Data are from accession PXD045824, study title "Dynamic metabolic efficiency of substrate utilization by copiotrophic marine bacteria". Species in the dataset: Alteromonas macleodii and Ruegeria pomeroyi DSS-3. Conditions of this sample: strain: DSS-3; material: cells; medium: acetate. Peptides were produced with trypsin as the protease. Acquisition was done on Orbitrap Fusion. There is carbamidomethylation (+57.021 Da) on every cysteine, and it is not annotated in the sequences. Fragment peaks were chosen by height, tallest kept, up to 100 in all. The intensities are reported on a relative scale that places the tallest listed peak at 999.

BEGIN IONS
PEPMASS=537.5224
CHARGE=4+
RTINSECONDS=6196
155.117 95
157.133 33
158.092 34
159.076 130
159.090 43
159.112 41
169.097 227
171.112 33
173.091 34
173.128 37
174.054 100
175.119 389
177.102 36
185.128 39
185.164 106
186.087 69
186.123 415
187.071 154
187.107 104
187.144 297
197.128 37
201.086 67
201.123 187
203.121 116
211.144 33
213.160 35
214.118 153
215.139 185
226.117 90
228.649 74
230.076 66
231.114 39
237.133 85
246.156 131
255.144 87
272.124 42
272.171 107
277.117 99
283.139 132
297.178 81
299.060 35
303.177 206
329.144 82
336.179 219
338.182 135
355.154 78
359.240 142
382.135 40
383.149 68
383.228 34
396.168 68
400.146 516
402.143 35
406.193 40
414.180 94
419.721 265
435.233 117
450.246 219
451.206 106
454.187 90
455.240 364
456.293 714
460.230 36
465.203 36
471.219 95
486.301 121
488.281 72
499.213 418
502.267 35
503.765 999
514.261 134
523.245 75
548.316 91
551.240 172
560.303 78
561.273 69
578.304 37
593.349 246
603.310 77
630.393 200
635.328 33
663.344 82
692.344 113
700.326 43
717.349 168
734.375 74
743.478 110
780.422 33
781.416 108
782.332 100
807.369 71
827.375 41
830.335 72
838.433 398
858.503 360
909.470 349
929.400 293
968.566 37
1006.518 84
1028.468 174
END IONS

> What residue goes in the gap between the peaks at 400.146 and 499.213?
Observed 99.067, residue mass 99.068, matched to valine (V).

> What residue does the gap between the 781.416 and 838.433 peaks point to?
A gap of 57.017 fits glycine (G), residue mass 57.021.

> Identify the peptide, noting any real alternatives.
MMHVPEGFVIPAGGMHPLAR [very high, 99%]

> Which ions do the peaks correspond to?
157.133,internal LA-CO
158.092,y_1-NH3
159.076,internal EG-CO
169.097,internal PA
175.119,y_1
185.128,internal LA
185.164,internal VI-CO
186.087,internal AGG
187.071,internal EG
197.128,internal VP
211.144,internal IP
213.160,internal VI
226.117,internal PAG
228.649,y_4++
237.133,internal HV
246.156,y_2
283.139,internal PAGG
297.178,y_5++
336.179,y_10+++
359.240,y_3
382.135,b_3-H2O
383.149,internal GGMH
400.146,b_3
414.180,internal PAGGM
419.721,y_8++
455.240,y_9++
456.293,y_4
465.203,b_8++
471.219,a_4
499.213,b_4
503.765,y_10++
551.240,internal PAGGMH
560.303,y_11++
593.349,y_5
781.416,y_7
782.332,b_7
838.433,y_8
909.470,y_9
929.400,b_8
1006.518,y_10
1028.468,b_9
Further peaks fit a co-eluting peptide: NVDLGALLTR, 2+, precursor 536.31. Ions: b_2 214.118, b_3 329.144, y_6 630.393, y_7 743.478, y_8 858.503